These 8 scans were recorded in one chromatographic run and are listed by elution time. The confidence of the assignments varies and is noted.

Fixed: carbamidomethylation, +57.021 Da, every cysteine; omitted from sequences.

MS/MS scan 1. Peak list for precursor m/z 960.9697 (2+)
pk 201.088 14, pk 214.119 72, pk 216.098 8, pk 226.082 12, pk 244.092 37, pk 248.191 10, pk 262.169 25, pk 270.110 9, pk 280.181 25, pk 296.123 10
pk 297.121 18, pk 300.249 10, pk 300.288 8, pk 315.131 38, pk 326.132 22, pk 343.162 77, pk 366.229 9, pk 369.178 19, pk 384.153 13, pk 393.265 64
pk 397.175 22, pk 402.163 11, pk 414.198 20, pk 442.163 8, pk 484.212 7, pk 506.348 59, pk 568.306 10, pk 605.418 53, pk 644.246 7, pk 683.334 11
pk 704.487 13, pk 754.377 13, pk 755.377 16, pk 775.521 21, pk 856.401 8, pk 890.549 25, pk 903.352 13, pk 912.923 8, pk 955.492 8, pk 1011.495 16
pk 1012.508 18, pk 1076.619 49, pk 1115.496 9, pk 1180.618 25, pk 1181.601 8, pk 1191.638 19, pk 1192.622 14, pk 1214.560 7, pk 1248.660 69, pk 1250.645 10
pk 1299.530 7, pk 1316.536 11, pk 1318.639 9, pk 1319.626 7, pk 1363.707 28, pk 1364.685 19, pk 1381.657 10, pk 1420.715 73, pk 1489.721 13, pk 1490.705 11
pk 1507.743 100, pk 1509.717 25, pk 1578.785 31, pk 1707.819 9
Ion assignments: {"280.181": "y2 +EK(+4.03)", "393.265": "y3 +L", "506.348": "y4 +I", "605.418": "y5 +V", "704.487": "y6 +V", "775.521": "y7 +A", "890.549": "y8 +D", "1076.619": "y10 +GE", "1191.638": "y11 +D", "1248.660": "y12 +G", "1363.707": "y13 +D", "1420.715": "y14 +G", "1507.743": "y15 +S", "754.377": "y15 2+", "1578.785": "y16 +A", "1707.819": "y17 +E", "214.119": "b2 +VN", "343.162": "b3 +E", "414.198": "b4 +A", "1316.536": "b14", "262.169": "y2-H2O", "1489.721": "y15-H2O", "1490.705": "y15-NH3", "326.132": "b3-NH3", "397.175": "b4-NH3", "201.088": "internal-EA", "216.098": "internal-ASG", "226.082": "internal-NE-H2O", "244.092": "internal-NE", "297.121": "internal-NEA-H2O", "315.131": "internal-NEA", "402.163": "internal-NEAS"}
Best hit: VNEASGDGDGEDAVVILEK(+4.03)
Posterior probability: 99%
Close rivals: n/a

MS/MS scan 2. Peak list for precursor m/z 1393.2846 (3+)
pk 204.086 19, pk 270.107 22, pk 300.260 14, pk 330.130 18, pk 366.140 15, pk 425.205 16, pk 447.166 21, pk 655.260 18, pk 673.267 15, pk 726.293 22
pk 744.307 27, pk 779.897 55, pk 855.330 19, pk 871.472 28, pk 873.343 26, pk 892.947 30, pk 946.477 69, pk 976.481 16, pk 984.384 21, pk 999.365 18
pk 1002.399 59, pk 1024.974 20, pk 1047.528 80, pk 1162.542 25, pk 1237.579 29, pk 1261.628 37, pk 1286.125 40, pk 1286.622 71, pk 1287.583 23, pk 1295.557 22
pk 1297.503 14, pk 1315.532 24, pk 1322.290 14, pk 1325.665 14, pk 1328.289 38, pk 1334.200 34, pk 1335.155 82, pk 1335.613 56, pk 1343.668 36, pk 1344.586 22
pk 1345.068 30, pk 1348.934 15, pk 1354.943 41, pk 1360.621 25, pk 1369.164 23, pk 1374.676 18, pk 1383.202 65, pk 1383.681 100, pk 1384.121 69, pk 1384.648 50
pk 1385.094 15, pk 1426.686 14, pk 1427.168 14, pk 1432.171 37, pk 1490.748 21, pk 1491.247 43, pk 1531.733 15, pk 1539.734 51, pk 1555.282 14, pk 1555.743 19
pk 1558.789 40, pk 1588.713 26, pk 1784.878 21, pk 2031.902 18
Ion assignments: {"946.477": "y9", "1047.528": "y10 +T", "1162.542": "y11 +D", "1261.628": "y12 +V", "1558.789": "y15 +PTV", "779.897": "y15 2+", "1784.878": "y17 +PE", "892.947": "y17 2+", "1024.974": "y19 2+ +PS(+79.97)", "1432.171": "y26 2+", "1588.713": "y29 2+ +PES", "330.130": "b3 +EEA", "673.267": "b6 +LDD", "744.307": "b7 +A", "873.343": "b8 +E", "1002.399": "b9 +E", "1315.532": "b12 +PES", "1343.668": "y13-NH3", "1237.579": "y23-H3PO4 2+", "1286.125": "y24-H3PO4 2+", "1383.202": "y26-H3PO4 2+", "1426.686": "y27-H3PO4 2+", "1539.734": "y29-H3PO4 2+", "425.205": "b4-H2O", "655.260": "b6-H2O", "726.293": "b7-H2O", "855.330": "b8-H2O", "984.384": "b9-H2O", "1297.503": "b12-H2O", "2031.902": "b19-H3PO4", "1360.621": "precursor-H3PO4 3+", "1286.622": "y24-H3PO4 2+ iso1"}
Best hit: EEALDDAEEPESPPPPPR(+6.02)S(+79.97)PS(+79.97)PEPTVVDTPSHASQSAR(+6.02)
Posterior probability: 90%
Close rivals: n/a

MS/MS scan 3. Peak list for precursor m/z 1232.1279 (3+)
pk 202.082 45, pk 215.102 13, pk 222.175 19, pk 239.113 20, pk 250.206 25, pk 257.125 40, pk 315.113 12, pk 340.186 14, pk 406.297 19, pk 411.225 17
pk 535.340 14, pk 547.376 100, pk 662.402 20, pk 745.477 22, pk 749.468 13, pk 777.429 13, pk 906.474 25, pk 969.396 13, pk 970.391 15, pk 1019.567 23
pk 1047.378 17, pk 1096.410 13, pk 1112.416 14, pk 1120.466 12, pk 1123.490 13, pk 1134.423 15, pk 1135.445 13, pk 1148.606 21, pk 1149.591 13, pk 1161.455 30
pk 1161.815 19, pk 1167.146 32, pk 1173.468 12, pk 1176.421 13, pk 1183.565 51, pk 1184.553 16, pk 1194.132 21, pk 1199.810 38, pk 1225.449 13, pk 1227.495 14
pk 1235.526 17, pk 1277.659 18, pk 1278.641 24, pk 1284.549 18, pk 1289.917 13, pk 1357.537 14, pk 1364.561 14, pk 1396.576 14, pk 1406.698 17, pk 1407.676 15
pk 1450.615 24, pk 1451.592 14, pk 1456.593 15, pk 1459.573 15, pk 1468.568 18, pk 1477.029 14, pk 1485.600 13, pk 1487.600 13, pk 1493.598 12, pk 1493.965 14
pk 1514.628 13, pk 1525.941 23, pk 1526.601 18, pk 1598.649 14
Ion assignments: {"250.206": "y2 +VK(+4.03)", "547.376": "y5 +PTV", "662.402": "y6 +D", "777.429": "y7 +D", "906.474": "y8 +E", "1019.567": "y9 +L", "1148.606": "y10 +E", "1277.659": "y11 +E", "1406.698": "y12 +E", "215.102": "b2 +VD"}
Best hit: VDEEDS(+79.97)DEESHHDEMS(+79.97)EQEEELEDDPTVVK(+4.03)
Posterior probability: 35%
Close rivals: VDEEDSDEES(+79.97)HHDEMS(+79.97)EQEEELEDDPTVVK(+4.03) [25%]; VDEEDS(+79.97)DEES(+79.97)HHDEMSEQEEELEDDPTVVK(+4.03) [25%]

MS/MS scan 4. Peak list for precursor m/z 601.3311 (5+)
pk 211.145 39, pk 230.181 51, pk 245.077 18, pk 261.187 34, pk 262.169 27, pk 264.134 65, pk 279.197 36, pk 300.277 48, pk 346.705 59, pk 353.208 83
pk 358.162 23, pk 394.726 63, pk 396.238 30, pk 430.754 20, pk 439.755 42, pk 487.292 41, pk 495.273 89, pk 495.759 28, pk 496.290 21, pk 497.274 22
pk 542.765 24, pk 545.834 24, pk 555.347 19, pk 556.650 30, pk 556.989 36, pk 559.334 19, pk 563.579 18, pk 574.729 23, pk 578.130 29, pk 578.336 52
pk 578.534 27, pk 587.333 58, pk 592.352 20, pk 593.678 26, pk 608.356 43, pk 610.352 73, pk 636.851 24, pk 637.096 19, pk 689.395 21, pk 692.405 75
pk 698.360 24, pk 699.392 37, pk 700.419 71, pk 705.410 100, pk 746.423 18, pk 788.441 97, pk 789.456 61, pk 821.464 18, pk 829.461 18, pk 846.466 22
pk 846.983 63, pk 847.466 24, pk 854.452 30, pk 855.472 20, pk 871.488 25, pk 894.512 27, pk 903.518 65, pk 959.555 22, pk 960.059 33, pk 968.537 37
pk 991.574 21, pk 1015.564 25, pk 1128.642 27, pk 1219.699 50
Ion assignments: {"279.197": "y2 +QK(+4.03)", "495.273": "y4 +SE", "608.356": "y5 +I", "705.410": "y6 +P", "353.208": "y6 2+", "542.765": "y9 2+ +PTT(+79.97)", "230.181": "b2 +K(+4.03)P", "555.347": "b5 +LPD", "692.405": "b6 +H", "346.705": "b6 2+", "396.238": "b7 2+ +V", "439.755": "b8 2+ +S", "545.834": "b10 2+ +IV", "1219.699": "b11 +E", "610.352": "b11 2+", "846.983": "b15 2+", "903.518": "b16 2+ +I", "960.059": "b17 2+ +L", "261.187": "y2-H2O", "262.169": "y2-NH3", "788.441": "y7-H3PO4", "394.726": "y7-H3PO4 2+", "430.754": "b8-H2O 2+", "487.292": "b9-H2O 2+", "894.512": "b16-H2O 2+", "211.145": "internal-PL", "245.077": "internal-DE", "358.162": "internal-DEI", "587.333": "internal-PK(+4.03)DEI", "700.419": "internal-PK(+4.03)DEIL"}
Best hit: K(+4.03)PLPDHVSIVEPK(+4.03)DEILPTT(+79.97)PISEQK(+4.03)
Posterior probability: 95%
Close rivals: n/a

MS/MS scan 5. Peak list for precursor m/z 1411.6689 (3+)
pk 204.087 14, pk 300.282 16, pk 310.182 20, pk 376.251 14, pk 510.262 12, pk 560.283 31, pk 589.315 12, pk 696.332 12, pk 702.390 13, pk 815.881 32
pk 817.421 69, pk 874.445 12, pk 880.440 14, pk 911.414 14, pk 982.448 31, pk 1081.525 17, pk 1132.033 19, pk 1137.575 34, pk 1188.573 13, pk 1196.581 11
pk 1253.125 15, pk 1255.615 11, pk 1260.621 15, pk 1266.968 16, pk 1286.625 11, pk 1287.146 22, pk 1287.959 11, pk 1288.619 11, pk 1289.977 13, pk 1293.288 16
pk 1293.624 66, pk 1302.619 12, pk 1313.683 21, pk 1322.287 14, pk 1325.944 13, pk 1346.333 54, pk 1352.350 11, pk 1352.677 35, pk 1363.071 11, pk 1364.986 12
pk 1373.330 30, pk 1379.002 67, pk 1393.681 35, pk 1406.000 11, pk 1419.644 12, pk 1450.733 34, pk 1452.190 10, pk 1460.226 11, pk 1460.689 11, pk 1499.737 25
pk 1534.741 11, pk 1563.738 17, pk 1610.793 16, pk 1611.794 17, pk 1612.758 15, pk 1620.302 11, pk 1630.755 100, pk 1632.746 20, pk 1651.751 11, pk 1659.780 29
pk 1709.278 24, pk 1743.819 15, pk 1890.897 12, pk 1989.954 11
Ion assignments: {"310.182": "y2 +ER(+6.02)", "510.262": "y4 +AE", "696.332": "y6 +GE", "911.414": "y9 +SGA", "982.448": "y10 +A", "1081.525": "y11 +V", "1419.644": "y14 +SNH", "1630.755": "y16 +PN", "815.881": "y16 2+", "1743.819": "y17 +L", "1890.897": "y18 +F", "1989.954": "y19 +V", "1132.033": "y22 2+ +GSE", "1188.573": "y23 2+ +I", "1286.625": "y25 2+ +PV", "1499.737": "y28 2+ +PR(+6.02)S(+79.97)", "1325.944": "y37 3+", "589.315": "b6", "702.390": "b7 +L", "817.421": "b8 +D", "874.445": "b9 +G", "1612.758": "y16-H2O", "1450.733": "y28-H3PO4 2+", "1659.780": "y32-H3PO4 2+", "1137.575": "b12-H3PO4", "1563.738": "b15-H3PO4", "880.440": "b17-H3PO4 2+", "1196.581": "b23-H3PO4 2+", "1253.125": "b24-H3PO4 2+", "1293.624": "b24-NH3 2+", "1379.002": "precursor-H3PO4 3+", "1406.000": "precursor-NH3 3+", "560.283": "internal-PPHLD"}
Best hit: AVSPPHLDGPPS(+79.97)PR(+6.02)S(+79.97)PVIGSEVFLPNSNHVASGAGEAEER(+6.02)
Posterior probability: 90%
Close rivals: n/a

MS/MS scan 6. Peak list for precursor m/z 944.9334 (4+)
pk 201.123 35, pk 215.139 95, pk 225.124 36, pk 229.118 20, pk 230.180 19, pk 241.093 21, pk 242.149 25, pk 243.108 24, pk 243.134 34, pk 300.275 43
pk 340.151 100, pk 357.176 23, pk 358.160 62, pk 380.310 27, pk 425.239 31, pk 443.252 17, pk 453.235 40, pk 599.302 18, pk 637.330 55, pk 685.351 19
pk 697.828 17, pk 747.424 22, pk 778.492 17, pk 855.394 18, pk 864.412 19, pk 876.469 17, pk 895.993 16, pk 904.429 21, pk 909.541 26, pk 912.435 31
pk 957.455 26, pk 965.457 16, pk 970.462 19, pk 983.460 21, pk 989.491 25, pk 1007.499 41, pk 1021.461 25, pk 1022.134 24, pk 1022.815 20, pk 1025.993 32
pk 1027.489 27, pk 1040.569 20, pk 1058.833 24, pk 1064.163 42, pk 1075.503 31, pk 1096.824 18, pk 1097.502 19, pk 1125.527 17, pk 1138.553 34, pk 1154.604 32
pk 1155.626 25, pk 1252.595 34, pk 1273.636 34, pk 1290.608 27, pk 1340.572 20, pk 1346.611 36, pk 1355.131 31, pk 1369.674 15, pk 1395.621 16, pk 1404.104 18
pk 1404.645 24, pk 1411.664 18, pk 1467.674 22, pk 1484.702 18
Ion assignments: {"380.310": "y3 +PK(+4.03)K(+4.03)", "747.424": "y6 +SLS(+79.97)", "876.469": "y7 +E", "1007.499": "y8 +M", "1138.553": "y9 +M", "1252.595": "y10 +N", "1467.674": "y12 +SQ", "1404.104": "y24 2+", "1022.134": "y27 3+ +GSL", "243.134": "b2 +EL", "358.160": "b3 +D", "599.302": "b5 +LQ", "778.492": "y7-H3PO4", "909.541": "y8-H3PO4", "989.491": "y8-H2O", "1040.569": "y9-H3PO4", "1154.604": "y10-H3PO4", "685.351": "y12-H3PO4 2+", "864.412": "y15-H3PO4 2+", "957.455": "y17-H3PO4 2+", "1025.993": "y18-H3PO4 2+", "1290.608": "y23-H3PO4 2+", "1355.131": "y24-H3PO4 2+", "1395.621": "y24-NH3 2+", "1411.664": "y25-H3PO4 2+", "225.124": "b2-H2O", "340.151": "b3-H2O", "453.235": "b4-H2O", "215.139": "a2", "201.123": "internal-SL", "229.118": "internal-LD", "230.180": "internal-PK(+4.03)", "242.149": "internal-LQ", "243.108": "internal-QN", "357.176": "internal-DLQ"}
Best hit: ELDLQNGSLEEDSVVHSVENDSQNMMESLS(+79.97)PK(+4.03)K(+4.03)
Posterior probability: 80%
Close rivals: ELDLQNGSLEEDSVVHSVENDSQNMMES(+79.97)LSPK(+4.03)K(+4.03) [15%]

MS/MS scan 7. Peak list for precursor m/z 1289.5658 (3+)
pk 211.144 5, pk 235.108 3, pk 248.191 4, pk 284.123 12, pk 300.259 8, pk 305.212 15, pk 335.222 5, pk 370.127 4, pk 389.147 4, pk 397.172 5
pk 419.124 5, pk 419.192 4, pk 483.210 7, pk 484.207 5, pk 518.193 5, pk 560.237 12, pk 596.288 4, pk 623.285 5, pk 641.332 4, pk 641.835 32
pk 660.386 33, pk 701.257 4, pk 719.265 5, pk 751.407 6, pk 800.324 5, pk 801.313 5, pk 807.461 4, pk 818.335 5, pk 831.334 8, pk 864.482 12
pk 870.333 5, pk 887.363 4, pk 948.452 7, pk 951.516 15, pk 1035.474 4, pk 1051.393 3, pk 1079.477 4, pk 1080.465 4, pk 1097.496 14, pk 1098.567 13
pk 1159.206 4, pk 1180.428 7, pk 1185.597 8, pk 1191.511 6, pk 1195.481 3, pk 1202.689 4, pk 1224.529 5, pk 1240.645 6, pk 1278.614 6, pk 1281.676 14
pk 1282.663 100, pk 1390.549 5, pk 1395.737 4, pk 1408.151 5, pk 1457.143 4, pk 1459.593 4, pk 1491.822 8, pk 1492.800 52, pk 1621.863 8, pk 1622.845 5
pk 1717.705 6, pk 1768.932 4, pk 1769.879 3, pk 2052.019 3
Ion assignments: {"248.191": "y2 +PK(+4.03)", "335.222": "y3 +S", "660.386": "y6 +PLD", "807.461": "y7 +F", "864.482": "y8 +G", "951.516": "y9 +S", "1098.567": "y10 +F", "1185.597": "y11 +S", "1282.663": "y12 +P", "641.835": "y12 2+", "1395.737": "y13 +I", "1492.800": "y14 +P", "1621.863": "y15 +E", "1768.932": "y16 +F", "2052.019": "y19 +PAD", "389.147": "b3 +VCE", "518.193": "b4 +E", "719.265": "b6 +NS", "818.335": "b7 +V", "1195.481": "b10 +S(+79.97)PI", "701.257": "b6-H2O", "800.324": "b7-H2O", "801.313": "b7-NH3", "887.363": "b8-H3PO4", "1097.496": "b10-H3PO4", "1717.705": "b16-H3PO4", "211.144": "internal-PI", "235.108": "internal-SF", "284.123": "internal-DPA", "419.124": "internal-CEE", "419.192": "internal-PSFS", "560.237": "internal-PADFE", "623.285": "internal-PSFSGF"}
Best hit: VCEENSVS(+79.97)PIGCNSSDPADFEPIPSFSGFPLDSPK(+4.03)
Posterior probability: 85%
Close rivals: VCEENSVSPIGCNSS(+79.97)DPADFEPIPSFSGFPLDSPK(+4.03) [5%]; VCEENSVSPIGCNS(+79.97)SDPADFEPIPSFSGFPLDSPK(+4.03) [5%]

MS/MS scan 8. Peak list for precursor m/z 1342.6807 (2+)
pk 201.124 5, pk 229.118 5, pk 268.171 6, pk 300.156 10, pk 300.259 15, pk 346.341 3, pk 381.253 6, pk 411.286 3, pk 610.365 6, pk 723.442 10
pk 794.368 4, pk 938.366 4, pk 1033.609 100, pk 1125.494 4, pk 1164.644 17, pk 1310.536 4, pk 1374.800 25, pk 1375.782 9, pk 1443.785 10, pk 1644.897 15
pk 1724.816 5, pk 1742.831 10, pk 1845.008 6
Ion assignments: {"268.171": "y2 +SR(+6.02)", "381.253": "y3 +L", "610.365": "y5 +QT", "723.442": "y6 +L", "1033.609": "y9 +PNV", "1164.644": "y10 +M", "1374.800": "y12 +PL", "1742.831": "y15 +SNS(+79.97)", "229.118": "b2 +DL", "300.156": "b3 +A", "1443.785": "y13-H3PO4", "1644.897": "y15-H3PO4", "1724.816": "y15-H2O", "1845.008": "y17-H3PO4", "201.124": "a2"}
Best hit: DLALSNQSISNS(+79.97)PLMPNVLQTLSR(+6.02)
Posterior probability: 90%
Close rivals: DLALSNQSIS(+79.97)NSPLMPNVLQTLSR(+6.02) [5%]

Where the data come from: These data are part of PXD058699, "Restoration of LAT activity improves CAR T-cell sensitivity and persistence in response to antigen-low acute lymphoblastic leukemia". Species sampled: Homo sapiens. Sample details: strain: Jurkat (CD22BBz CAR clone) co-incubated with NALM6; material: cells; time: 15 min co-incubation; extract: phosphopeptides (TiO2 and Fe-NTA enrichment); fraction: high pH fraction 5. Proteins were cut into peptides with trypsin. Peptides were fragmented with HCD and the spectra were recorded on Q Exactive HF-X.